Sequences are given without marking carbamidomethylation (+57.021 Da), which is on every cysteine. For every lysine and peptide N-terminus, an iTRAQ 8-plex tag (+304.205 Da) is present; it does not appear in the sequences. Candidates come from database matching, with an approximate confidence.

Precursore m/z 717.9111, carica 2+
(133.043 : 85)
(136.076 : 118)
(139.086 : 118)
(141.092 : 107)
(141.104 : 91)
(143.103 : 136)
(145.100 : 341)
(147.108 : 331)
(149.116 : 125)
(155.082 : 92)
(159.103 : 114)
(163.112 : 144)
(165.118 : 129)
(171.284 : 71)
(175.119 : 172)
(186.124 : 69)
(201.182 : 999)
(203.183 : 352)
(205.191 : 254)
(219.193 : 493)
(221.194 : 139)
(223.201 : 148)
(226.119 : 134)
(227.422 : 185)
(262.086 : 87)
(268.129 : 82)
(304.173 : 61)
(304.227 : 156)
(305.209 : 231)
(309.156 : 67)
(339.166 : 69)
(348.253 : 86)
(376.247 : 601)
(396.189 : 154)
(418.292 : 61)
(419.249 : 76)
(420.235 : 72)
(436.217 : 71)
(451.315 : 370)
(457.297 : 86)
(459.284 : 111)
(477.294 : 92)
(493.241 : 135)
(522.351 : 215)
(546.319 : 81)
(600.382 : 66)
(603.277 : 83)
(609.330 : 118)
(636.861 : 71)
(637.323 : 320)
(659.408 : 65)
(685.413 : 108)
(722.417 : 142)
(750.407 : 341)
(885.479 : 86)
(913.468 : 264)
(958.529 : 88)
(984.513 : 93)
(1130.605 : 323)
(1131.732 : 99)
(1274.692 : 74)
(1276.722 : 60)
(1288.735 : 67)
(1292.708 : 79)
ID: ATCLYAK
Conf.: 0.99
Modified residues: only the fixed ones | Monoisotopic mass: 1433.8162 Da | Matched intensity: 33% | Bond coverage: 6 of 6 | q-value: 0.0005 | From protein: Lysosome-associated membrane glycoprotein 2 (LAMP2, A0A452EDI0) | Residues: 126-132 | Residues the ladder does not order: none
Assigned peaks: y1 +K at 451.315; y2 +A at 522.351; y3 +Y at 685.413; y5 +CL at 958.529; b1 +A at 376.247; b2 +T at 477.294; b3 +C at 637.323; b4 +L at 750.407; b5 +Y at 913.468; b6 +A at 984.513; b2-H2O at 459.284; a1 at 348.253; a3 at 609.330; a4 at 722.417; a5 at 885.479; immonium C(cam) at 133.043; immonium Y at 136.076; whole tag at 305.209

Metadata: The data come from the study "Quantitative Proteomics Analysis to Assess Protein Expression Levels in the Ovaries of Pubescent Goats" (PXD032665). The origin of the sample is Capra hircus. Sample conditions: strain: Anhui white goat; material: ovary; itraq mix: prepubertal and pubertal ovaries. The protein sample was treated with trypsin for digestion. Instrument of acquisition: Q Exactive HF.